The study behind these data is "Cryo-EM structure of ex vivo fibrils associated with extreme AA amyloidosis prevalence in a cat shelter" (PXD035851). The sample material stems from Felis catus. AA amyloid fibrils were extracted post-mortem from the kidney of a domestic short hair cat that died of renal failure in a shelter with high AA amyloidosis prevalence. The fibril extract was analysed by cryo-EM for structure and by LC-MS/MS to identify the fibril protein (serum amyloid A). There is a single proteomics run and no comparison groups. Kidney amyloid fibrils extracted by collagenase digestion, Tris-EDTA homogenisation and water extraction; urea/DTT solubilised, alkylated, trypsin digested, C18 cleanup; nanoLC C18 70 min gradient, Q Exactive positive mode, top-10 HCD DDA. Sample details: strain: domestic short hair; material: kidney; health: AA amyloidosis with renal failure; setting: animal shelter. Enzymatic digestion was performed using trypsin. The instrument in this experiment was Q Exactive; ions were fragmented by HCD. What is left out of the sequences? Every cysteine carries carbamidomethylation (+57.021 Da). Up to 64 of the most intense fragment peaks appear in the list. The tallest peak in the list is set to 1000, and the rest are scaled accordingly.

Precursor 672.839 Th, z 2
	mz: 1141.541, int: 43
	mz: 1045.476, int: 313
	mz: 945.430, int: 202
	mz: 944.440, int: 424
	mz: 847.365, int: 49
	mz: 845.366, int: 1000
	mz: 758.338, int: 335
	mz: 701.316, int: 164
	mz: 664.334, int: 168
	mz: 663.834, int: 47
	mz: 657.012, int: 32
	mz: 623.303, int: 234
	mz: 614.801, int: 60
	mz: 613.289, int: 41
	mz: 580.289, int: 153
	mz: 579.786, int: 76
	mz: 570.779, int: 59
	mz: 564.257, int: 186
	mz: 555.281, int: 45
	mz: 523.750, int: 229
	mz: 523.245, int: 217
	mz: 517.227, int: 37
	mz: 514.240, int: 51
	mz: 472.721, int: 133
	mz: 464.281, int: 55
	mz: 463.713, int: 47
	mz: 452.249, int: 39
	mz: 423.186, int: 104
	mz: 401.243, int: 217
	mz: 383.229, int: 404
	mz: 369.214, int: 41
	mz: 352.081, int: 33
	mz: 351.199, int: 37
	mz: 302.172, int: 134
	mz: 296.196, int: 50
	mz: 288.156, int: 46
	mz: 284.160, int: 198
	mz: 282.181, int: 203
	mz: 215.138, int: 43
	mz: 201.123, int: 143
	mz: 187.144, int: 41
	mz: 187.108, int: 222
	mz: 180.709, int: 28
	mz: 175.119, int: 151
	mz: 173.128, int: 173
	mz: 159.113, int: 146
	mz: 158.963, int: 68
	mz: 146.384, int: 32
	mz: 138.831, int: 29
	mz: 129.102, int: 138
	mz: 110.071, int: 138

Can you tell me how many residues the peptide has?
The peptide has 12 residues.

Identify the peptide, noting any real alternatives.
VSLTVSGHTCQR
Confidence in the match: confident
Alternative assignments: nothing close

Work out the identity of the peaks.
110.07 = immonium H | 159.11 = a2 | 173.13 = int. SL-28 | 175.12 = y1 | 187.11 = b2 | 187.14 = int. LT-28 | 201.12 = int. SL | 215.14 = int. LT | 282.18 = b3-18 | 284.16 = int. SLT-18 | 288.16 = int. TVS | 302.17 = int. SLT | 383.23 = b4-18 | 401.24 = b4 | 423.19 = y7(2+) | 463.71 = y8-18(2+) | 472.72 = y8(2+) | 514.24 = y9-18(2+) | 523.25 = y9(2+) | 523.75 = y9(2+) iso1 | 564.26 = y4 | 570.78 = y10-18(2+) | 579.79 = y10(2+) | 623.30 = y11(2+) | 663.83 = prec-18(2+) | 664.33 = prec-17(2+) | 701.32 = y5 | 758.34 = y6 | 845.37 = y7 | 944.44 = y8 | 1045.48 = y9 | 1141.54 = y10-17

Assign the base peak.
The m/z 845.366 peak is y7, meaning the last 7 residues (SGHTCQR), charge 1+.

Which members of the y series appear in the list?
y1, y4, y5, y6, y7, y8, y9, y10 and y11.

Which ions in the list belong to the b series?
b2 and b4.

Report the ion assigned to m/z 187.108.
Peak m/z 187.108 -> b2: the first 2 residues (VS), charge 1+.